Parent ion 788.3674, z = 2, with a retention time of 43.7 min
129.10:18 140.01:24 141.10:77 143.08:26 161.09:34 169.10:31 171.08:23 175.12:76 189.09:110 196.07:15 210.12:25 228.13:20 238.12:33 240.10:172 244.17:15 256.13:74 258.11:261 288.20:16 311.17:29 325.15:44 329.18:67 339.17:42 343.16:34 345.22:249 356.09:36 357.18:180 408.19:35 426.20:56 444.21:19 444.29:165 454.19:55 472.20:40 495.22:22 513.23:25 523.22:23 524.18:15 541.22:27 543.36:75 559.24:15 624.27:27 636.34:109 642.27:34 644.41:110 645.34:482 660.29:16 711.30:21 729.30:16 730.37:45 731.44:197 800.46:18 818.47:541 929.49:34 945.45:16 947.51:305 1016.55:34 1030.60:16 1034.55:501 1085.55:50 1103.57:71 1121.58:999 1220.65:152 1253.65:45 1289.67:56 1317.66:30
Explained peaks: {"175.12": "y1 +R", "288.20": "y2 +L", "345.22": "y3 +G", "444.29": "y4 +V", "543.36": "y5 +V", "644.41": "y6 +T", "731.44": "y7 +S", "818.47": "y8 +S", "947.51": "y9 +E", "1034.55": "y10 +S", "1121.58": "y11 +S", "1220.65": "y12 +V", "189.09": "b2 +TS", "356.09": "b3 +S[Phospho]", "800.46": "y8-H2O", "1103.57": "y11-H2O", "1289.67": "y13-H3PO4", "645.34": "y13-H3PO4^2", "171.08": "b2-H2O", "258.11": "b3-H3PO4", "357.18": "b4-H3PO4", "444.21": "b5-H3PO4", "524.18": "b5-H2O", "660.29": "b7-H3PO4", "161.09": "a2"}
Peptide: TSS[Phospho]VSSESSTVVGLR
Estimated confidence: 98%
Lower-ranked matches: none
Chemical formula: C60H107N18O29P | Cleavages seen: 13 of 14 | Organism: Sordaria macrospora | Order not shown by the fragments: T1-S2

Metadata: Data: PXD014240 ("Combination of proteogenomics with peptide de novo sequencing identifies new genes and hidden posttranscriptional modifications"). Sample from Sordaria macrospora. Sample details: strain: R19027 (wild type); genotype: wild type; genome: PRJNA391581; material: mycelium; time: 7 days; medium: BMM liquid medium; method: trypsin digestion, pH 8. The digestion used trypsin.